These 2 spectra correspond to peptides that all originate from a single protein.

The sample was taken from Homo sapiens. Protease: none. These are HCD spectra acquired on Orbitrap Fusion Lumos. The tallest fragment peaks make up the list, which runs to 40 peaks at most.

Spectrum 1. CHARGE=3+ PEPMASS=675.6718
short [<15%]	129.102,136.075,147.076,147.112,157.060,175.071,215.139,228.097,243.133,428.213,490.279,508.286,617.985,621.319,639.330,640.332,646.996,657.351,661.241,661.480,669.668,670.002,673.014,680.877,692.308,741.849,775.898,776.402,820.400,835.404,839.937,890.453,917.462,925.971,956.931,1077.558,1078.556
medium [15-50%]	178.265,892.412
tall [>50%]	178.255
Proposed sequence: SSATQFRWIQKGEETEK
How sure: 0.99
Alternatives: none in contention
Labelled peaks:
y1-18: 129.102
a2: 147.076
y1: 147.112
b2-18: 157.060
b2: 175.071
b3-18: 228.097
precursor-18^3+: 669.668
precursor-17^3+: 670.002
y6: 692.308
y12^2+: 775.898
y12^2+ 13C: 776.402
y7: 820.400
y13^2+: 839.937
y14^2+: 890.453
y15-17^2+: 917.462
y15^2+: 925.971

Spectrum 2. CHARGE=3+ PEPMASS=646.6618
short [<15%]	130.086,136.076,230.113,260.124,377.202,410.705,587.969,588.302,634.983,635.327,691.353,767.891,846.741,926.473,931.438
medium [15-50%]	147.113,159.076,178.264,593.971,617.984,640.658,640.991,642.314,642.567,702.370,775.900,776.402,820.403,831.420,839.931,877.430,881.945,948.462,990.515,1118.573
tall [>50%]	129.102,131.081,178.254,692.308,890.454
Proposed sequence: SATQFRWIQKGEETEK
How sure: 0.99
Alternatives: none in contention
Labelled peaks:
y1-18: 129.102
y1-17: 130.086
a2: 131.081
y1: 147.113
b2: 159.076
internal TQ: 230.113
b3: 260.124
y3: 377.202
y7^2+: 410.705
y14^3+: 593.971
precursor-18^3+: 640.658
precursor-17^3+: 640.991
b6: 691.353
y6: 692.308
y11^2+: 702.370
y12^2+: 775.900
y12^2+ 13C: 776.402
y7: 820.403
y13-17^2+: 831.420
y13^2+: 839.931
b7: 877.430
y14-17^2+: 881.945
y14^2+: 890.454
y8-17: 931.438
y8: 948.462
b8: 990.515
b9: 1118.573

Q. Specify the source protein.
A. Reelin (RELN, P78509).